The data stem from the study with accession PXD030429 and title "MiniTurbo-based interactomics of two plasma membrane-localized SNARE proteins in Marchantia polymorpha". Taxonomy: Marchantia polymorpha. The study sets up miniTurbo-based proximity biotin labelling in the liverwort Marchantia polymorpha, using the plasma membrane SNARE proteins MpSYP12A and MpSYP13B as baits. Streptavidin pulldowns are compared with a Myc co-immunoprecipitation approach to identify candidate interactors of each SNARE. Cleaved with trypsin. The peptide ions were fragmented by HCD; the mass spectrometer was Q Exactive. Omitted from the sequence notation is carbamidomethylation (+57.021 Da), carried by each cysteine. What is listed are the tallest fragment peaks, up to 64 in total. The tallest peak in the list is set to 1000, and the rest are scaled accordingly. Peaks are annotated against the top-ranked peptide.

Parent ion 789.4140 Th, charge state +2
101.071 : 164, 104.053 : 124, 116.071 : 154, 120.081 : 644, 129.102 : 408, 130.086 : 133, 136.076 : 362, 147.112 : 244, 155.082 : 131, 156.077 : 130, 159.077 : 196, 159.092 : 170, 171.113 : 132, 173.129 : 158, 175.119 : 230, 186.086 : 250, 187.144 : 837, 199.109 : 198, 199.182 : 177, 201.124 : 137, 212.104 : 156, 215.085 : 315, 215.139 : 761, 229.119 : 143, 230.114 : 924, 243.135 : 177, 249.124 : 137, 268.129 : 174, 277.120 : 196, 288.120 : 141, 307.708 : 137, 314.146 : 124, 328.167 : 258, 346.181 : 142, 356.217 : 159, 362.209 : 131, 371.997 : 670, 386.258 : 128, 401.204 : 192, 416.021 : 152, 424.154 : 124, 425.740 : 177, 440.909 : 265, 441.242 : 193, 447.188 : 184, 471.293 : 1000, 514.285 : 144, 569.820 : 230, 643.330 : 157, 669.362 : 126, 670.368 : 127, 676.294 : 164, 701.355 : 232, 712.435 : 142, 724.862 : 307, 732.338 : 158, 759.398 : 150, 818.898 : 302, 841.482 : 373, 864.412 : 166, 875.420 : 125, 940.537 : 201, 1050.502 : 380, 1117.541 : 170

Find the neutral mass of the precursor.
The neutral mass is 1576.813 Da, from (m/z − 1.00728) × 2.

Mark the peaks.
* 147.112 = y1
* 471.293 = y4
* 712.435 = y6
* 841.482 = y7
* 940.537 = y8
* 215.139 = b2
* 362.209 = b3
* 129.102 = y1-H2O
* 130.086 = y1-NH3
* 187.144 = a2
* 424.154 = internal-FEM(+15.99)
* 101.071 = immonium Q
* 104.053 = immonium M
* 120.081 = immonium F

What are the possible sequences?
TLFEM(+15.99)VELQPNLK
Confidence: 0.99

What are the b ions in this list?
b2 and b3.